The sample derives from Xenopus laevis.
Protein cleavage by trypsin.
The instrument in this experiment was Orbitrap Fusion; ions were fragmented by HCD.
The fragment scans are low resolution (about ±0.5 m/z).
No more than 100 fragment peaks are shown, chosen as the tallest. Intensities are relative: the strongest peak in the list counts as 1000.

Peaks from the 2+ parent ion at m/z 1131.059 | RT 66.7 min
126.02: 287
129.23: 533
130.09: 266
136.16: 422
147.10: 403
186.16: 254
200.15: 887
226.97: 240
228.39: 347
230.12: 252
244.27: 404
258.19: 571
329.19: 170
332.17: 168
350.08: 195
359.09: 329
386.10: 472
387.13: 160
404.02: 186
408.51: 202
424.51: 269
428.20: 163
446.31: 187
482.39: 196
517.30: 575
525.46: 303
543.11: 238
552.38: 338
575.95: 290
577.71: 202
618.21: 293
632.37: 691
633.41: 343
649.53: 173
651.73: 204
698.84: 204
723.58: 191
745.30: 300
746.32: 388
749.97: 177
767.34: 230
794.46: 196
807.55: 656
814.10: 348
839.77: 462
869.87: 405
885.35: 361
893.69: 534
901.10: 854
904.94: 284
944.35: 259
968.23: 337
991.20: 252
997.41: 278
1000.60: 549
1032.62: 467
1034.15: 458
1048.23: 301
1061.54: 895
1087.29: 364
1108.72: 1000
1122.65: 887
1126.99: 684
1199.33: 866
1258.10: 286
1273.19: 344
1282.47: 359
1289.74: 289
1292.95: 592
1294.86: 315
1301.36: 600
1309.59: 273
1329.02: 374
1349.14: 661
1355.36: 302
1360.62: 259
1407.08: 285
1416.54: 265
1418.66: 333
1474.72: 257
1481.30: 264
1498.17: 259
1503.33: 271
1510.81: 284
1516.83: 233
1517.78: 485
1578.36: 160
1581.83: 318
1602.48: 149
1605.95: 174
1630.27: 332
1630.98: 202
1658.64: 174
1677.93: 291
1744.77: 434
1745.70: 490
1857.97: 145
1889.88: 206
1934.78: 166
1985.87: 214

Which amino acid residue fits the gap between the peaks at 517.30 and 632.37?
The gap is 115.07, which matches aspartate (D), residue mass 115.03.

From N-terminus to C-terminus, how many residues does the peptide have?
It contains 18 residues.

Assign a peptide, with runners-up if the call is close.
NITFTQERYESFIDLQEK [0.99]

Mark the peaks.
mz,ion
129.23,y1-H2O
136.16,imm. Y
147.10,y1
200.15,a2
228.39,b2
329.19,b3
404.02,y3
517.30,y4
632.37,y5
633.41,y5 13C
745.30,y6
893.69,y14++
1108.72,y9
1282.47,b10
1516.83,b12
1744.77,b14
1745.70,b14 13C
1857.97,b15
1985.87,b16

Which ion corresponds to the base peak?
The peak at m/z 1108.72 is assigned to y9, which represents the last 9 residues (ESFIDLQEK), charge 1+.

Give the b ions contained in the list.
b2, b3, b10, b12, b14, b15 and b16.